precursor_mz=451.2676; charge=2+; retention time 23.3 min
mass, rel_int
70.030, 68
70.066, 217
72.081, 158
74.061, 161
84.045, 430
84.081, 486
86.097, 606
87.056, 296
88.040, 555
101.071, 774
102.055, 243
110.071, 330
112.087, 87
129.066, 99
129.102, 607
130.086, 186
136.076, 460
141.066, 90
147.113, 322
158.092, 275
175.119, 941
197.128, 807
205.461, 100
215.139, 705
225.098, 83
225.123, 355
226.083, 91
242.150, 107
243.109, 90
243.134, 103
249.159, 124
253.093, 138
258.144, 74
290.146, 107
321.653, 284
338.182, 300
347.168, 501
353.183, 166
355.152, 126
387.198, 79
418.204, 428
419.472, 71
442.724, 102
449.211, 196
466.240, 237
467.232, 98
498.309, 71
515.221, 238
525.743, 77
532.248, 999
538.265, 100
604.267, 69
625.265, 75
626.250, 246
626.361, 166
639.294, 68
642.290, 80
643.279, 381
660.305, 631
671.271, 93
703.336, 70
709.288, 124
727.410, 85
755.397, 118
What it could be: no confident match

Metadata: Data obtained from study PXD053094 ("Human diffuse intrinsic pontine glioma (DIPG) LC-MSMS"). The sample was prepared from Homo sapiens. Protein digestion was performed with trypsin. Recorded with HCD fragmentation (instrument: Q Exactive HF).